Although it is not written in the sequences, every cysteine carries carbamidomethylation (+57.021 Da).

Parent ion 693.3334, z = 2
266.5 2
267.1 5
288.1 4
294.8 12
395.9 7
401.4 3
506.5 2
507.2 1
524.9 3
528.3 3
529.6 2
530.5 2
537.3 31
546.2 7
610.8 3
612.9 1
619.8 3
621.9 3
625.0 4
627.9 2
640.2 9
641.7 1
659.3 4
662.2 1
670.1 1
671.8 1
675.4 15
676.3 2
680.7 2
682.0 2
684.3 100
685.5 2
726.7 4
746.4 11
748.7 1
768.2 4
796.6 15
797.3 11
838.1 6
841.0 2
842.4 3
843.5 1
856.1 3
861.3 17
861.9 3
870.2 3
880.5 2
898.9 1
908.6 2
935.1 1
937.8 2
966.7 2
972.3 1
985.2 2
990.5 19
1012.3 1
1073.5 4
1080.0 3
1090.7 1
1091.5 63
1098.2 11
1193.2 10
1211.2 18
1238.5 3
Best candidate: FFTEDSEELIR
ID confidence: 0.99
PTMs: none
Bonds covered: 9 of 10
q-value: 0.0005
Source protein: Aspartate--tRNA ligase (aspS, A0A2T5IKC0)
Location: 372-382
Taxon: Trichococcus patagoniensis
Precursor neutral mass: 1384.652 Da
Residues the ladder does not order: I10-R11
Peak identities:
266.5 2 ?
267.1 5 a2
288.1 4 y2
294.8 12 b2
395.9 7 b3
401.4 3 y3
506.5 2 ?
507.2 1 ?
524.9 3 ?
528.3 3 ?
529.6 2 ?
530.5 2 ?
537.3 31 y9-H2O(2+)
546.2 7 y9(2+)
610.8 3 ?
612.9 1 ?
619.8 3 y10(2+)
621.9 3 ?
625.0 4 ?
627.9 2 ?
640.2 9 b5
641.7 1 ?
659.3 4 y5
662.2 1 ?
670.1 1 ?
671.8 1 ?
675.4 15 ?
676.3 2 ?
680.7 2 ?
682.0 2 ?
684.3 100 precursor-H2O(2+)
685.5 2 ?
726.7 4 ?
746.4 11 y6
748.7 1 ?
768.2 4 ?
796.6 15 ?
797.3 11 ?
838.1 6 b7-H2O
841.0 2 ?
842.4 3 ?
843.5 1 ?
856.1 3 b7
861.3 17 y7
861.9 3 ?
870.2 3 ?
880.5 2 ?
898.9 1 ?
908.6 2 ?
935.1 1 ?
937.8 2 ?
966.7 2 ?
972.3 1 ?
985.2 2 b8
990.5 19 y8
1012.3 1 ?
1073.5 4 y9-H2O
1080.0 3 ?
1090.7 1 ?
1091.5 63 y9
1098.2 11 b9
1193.2 10 ?
1211.2 18 ?
1238.5 3 y10

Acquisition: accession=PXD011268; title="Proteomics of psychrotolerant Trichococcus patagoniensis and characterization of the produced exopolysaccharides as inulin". Species: Trichococcus patagoniensis. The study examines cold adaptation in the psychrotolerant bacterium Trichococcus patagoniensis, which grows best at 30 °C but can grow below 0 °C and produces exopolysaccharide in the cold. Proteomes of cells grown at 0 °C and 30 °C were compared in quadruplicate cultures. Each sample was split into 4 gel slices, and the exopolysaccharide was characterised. Experimental condition: strain: DSM 18806T; material: cells; treatment: growth at 30 °C; extract: French press lysate, in-gel tryptic digest; fraction: gel slice a. Digest: trypsin. Tandem mass spectra were obtained on LTQ Orbitrap by means of CID fragmentation. MS2 resolution: low (0.5 m/z tolerance).